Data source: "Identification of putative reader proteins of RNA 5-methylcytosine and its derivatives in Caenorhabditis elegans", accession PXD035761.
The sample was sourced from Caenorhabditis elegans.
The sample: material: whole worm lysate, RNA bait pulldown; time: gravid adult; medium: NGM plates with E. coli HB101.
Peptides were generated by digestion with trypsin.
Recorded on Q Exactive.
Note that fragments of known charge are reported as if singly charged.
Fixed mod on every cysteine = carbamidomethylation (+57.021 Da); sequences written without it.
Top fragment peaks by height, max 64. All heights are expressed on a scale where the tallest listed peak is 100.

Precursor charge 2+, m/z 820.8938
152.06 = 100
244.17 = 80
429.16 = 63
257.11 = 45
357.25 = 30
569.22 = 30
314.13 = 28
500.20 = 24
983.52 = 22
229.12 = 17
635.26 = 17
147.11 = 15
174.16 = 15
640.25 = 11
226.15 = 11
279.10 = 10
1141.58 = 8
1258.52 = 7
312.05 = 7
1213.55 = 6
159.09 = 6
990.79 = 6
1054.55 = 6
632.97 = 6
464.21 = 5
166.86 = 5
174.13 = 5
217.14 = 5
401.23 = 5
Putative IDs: {"[+27.9949]-DIGDASAYTQYALPK": "fairly high"}
Mods: formylation on the N-terminus
Molecular formula: C73H109N17O26
Bonds covered: 9 of 14
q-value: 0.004
Protein match: Small ribosomal subunit protein eS26 (rps-26, O45499)
Protein's organism: Caenorhabditis elegans
Precursor neutral mass: 1639.773 Da
What each peak is: 147.11 (y1) | 226.15 (y2-18) | 229.12 (a2) | 244.17 (y2) | 257.11 (b2) | 314.13 (b3) | 357.25 (y3) | 429.16 (b4) | 464.21 (internal-AYTQ) | 500.20 (b5) | 569.22 (b6-18) | 640.25 (b7-18) | 983.52 (y8) | 1054.55 (y9) | 1141.58 (y10)